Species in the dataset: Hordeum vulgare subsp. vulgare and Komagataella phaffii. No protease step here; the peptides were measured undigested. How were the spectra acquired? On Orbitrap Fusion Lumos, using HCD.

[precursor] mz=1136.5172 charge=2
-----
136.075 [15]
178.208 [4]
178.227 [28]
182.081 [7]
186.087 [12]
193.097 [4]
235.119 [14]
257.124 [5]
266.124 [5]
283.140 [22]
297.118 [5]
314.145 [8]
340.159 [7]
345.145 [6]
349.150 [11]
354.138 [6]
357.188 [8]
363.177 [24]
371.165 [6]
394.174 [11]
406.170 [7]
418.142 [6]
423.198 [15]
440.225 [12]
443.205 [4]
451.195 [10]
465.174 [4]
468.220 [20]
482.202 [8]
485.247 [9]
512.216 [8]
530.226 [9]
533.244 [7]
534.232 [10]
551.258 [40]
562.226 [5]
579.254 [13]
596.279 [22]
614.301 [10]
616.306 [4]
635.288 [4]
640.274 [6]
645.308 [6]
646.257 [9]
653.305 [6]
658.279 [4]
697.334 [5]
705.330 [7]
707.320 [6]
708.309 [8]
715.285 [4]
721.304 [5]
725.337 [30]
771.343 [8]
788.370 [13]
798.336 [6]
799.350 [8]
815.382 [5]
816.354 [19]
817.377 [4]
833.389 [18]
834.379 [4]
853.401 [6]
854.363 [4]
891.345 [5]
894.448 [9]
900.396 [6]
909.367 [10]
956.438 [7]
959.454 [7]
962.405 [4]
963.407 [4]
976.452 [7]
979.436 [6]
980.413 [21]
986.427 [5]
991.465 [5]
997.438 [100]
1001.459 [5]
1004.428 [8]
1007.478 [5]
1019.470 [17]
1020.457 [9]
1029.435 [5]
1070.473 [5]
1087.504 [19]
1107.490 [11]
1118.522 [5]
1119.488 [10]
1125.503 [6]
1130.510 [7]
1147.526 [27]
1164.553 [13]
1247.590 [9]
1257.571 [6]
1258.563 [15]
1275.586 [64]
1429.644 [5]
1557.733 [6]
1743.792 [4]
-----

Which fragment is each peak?
Imm-Y = 136.075; y1 = 182.081; int. GQ = 186.087; int. PH = 235.119; int. QQ = 257.124; int. HQ = 266.124; int. QPG = 283.140; int. QGQ = 314.145; int. PGQG = 340.159; y2 = 345.145; int. QGY = 349.150; int. PHQ = 363.177; int. GQGQ = 371.165; b4 = 423.198; int. QWQ = 443.205; int. PGQGQ = 468.220; y4-H2O = 512.216; y4 = 530.226; b5-H2O = 533.244; b5-NH3 = 534.232; b5 = 551.258; int. PGQGQQ = 596.279; int. PHQPGQ = 645.308; y5 = 658.279; b7 = 705.330; int. PGQWQQ = 725.337; b15-NH3^2 = 799.350; b8-H2O = 815.382; b8-NH3 = 816.354; b8 = 833.389; y8 = 900.396; y9-NH3 = 980.413; y9 = 997.438; b9-H2O = 1001.459; b9 = 1019.470; y10 = 1125.503; b10-NH3 = 1130.510; b10 = 1147.526; a11 = 1247.590; b11-H2O = 1257.571; b11-NH3 = 1258.563; b11 = 1275.586; b13 = 1429.644; b14 = 1557.733

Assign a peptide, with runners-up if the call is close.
{"TSPHQPGQWQQPGQGQQGYY": "99%"}

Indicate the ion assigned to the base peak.
The identity of the m/z 997.438 peak is y9: the last 9 residues (PGQGQQGYY), charge 1+.

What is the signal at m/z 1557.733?
The peak at m/z 1557.733 is assigned to b14, which represents the first 14 residues (TSPHQPGQWQQPGQ), charge 1+.

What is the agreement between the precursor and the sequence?
Against the calculated m/z of 1136.5119, the error is +4.6 ppm.